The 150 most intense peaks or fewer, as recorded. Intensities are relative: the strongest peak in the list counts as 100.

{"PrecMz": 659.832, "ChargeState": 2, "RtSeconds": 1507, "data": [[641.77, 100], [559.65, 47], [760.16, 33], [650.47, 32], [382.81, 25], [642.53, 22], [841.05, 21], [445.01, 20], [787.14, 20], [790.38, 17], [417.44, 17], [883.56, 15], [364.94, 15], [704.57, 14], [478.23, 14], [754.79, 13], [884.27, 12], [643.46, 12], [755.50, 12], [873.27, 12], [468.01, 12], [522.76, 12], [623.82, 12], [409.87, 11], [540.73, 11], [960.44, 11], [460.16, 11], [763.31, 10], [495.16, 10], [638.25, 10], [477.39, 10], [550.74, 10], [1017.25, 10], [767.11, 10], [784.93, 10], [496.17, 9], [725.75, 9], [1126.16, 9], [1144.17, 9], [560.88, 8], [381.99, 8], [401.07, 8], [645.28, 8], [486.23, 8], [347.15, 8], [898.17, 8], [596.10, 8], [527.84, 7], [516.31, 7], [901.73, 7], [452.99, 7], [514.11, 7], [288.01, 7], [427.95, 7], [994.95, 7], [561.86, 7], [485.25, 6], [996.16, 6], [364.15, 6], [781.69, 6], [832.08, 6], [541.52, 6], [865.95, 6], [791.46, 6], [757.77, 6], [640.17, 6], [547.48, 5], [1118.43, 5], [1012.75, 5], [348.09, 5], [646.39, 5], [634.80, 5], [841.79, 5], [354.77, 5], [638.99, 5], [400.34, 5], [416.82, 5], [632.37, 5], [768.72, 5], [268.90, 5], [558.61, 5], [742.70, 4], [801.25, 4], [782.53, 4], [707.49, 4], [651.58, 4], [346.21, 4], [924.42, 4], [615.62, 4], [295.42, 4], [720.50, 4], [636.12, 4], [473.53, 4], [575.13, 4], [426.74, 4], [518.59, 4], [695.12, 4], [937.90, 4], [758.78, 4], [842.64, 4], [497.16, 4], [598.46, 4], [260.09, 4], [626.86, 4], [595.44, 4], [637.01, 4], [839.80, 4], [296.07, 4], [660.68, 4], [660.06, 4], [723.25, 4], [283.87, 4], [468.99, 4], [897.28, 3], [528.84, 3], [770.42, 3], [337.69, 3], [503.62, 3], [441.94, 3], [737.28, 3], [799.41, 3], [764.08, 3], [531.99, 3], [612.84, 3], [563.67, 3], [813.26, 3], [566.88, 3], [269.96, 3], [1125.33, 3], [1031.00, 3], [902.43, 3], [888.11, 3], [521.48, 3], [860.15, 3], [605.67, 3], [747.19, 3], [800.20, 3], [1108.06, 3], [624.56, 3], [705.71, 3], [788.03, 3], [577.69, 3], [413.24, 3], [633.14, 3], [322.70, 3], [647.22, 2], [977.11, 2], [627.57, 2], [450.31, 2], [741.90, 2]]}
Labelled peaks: y3 417.44, y4 516.31, y10^2 559.65, y5 645.28, parent-H2O^2 650.47, y6 760.16, y7 873.27, b9-H2O 884.27, b9 902.43, y8 960.44
Best hit: EATGSLDEVEIR (confidence 99%)
Chemical formula: C54H91N15O23; Share of listed intensity explained: 16%; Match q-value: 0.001; Species: Trichococcus patagoniensis; Observed mass: 1317.649 Da; Stretches of unproven order: E1-A2, T3-G4, E10-R12

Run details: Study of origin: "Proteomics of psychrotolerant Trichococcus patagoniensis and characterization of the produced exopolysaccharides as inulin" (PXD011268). Sample organism: Trichococcus patagoniensis. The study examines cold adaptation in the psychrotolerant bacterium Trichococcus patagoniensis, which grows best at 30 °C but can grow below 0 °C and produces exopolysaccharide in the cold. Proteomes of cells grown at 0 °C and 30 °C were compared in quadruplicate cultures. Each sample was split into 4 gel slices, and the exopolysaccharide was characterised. Sample details: strain: DSM 18806T; material: cells; treatment: growth at 0 °C; extract: French press lysate, in-gel tryptic digest; fraction: gel slice b. Enzyme used for proteolysis: trypsin. Tandem mass spectra were obtained on LTQ Orbitrap by means of CID fragmentation. Expect fragment mass errors of up to 0.5 m/z.